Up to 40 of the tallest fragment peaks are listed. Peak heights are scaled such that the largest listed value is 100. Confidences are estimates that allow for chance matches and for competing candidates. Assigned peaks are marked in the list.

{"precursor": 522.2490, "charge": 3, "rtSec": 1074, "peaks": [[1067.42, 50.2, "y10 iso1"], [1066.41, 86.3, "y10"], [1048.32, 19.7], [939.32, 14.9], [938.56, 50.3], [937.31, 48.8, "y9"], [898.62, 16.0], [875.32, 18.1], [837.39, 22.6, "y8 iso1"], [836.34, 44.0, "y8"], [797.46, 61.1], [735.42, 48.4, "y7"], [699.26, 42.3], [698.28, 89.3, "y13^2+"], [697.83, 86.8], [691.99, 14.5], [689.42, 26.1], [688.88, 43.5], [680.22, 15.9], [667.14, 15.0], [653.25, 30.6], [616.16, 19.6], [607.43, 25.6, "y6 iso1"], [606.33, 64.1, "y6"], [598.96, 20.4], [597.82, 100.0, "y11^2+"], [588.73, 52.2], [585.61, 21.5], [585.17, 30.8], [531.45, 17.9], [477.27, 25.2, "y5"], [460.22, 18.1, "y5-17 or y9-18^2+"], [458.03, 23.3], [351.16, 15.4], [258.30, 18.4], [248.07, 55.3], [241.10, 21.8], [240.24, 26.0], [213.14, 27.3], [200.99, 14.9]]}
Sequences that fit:
- AVAEKETTEEGSGEK - 99%
PTMs: none; Formula: C63H105N17O29; Calculated mass: 1563.7264 Da; Error: -0.8 ppm; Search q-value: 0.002; Observed mass: 1563.725 Da; Cleavage: one end was not made by the enzyme

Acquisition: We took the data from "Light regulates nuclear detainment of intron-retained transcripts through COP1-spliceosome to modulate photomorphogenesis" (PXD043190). The sample was prepared from Arabidopsis thaliana. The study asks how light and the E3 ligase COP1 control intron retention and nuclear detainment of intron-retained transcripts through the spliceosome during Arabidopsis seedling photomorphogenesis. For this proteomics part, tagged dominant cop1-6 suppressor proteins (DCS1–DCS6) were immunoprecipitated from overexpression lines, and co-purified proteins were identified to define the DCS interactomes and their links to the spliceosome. Cleavage enzyme: trypsin. Acquisition details: instrument Orbitrap Fusion, fragmentation HCD. Fragment tolerance: 0.5 m/z.